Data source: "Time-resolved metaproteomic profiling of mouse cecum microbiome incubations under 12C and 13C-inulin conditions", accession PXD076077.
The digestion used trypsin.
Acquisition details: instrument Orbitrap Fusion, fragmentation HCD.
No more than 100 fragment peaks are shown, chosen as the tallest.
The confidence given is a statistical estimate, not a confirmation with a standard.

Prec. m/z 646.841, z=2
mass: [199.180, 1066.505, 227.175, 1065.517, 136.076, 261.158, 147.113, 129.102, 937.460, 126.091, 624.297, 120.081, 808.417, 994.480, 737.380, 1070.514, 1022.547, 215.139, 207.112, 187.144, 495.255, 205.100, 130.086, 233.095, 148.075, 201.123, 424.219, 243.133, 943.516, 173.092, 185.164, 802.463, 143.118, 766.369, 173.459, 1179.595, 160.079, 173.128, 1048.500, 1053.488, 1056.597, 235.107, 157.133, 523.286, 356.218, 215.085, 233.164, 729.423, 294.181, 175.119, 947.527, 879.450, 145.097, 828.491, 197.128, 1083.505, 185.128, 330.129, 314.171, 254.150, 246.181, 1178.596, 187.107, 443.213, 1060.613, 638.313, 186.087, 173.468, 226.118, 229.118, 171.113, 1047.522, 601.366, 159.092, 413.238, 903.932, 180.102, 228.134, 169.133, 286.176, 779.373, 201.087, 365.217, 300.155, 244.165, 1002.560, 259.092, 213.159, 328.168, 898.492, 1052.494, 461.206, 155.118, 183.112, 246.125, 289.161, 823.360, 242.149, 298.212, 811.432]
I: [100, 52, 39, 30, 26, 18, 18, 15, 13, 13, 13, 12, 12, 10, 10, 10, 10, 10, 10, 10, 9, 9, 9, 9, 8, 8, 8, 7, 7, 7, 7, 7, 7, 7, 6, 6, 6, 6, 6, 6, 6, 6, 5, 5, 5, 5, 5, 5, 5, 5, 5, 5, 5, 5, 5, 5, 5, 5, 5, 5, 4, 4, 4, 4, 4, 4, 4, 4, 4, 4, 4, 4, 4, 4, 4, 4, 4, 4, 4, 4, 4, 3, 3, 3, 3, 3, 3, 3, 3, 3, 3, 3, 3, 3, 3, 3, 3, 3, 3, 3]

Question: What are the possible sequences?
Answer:
#1 LIEEAIEAYNK - 0.99

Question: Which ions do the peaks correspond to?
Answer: 199.180 [a2], 1066.505 [y9], 227.175 [b2], 136.076 [immonium Y], 261.158 [y2], 147.113 [y1], 129.102 [y1-H2O], 937.460 [y8], 624.297 [y5], 808.417 [y7], 737.380 [y6], 215.139 [internal IE-CO], 207.112 [internal AY-CO], 495.255 [y4], 130.086 [y1-NH3], 424.219 [y3], 243.133 [internal IE], 173.092 [internal EA-CO], 1179.595 [y10], 1048.500 [y9-H2O], 235.107 [internal AY], 157.133 [internal AI-CO], 356.218 [b3], 185.128 [internal AI], 330.129 [internal EEA], 314.171 [internal EAI], 443.213 [internal IEEA], 201.087 [internal EA], 259.092 [internal EE]

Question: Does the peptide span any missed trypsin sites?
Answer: None.

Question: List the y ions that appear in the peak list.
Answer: y1, y2, y3, y4, y5, y6, y7, y8, y9 and y10.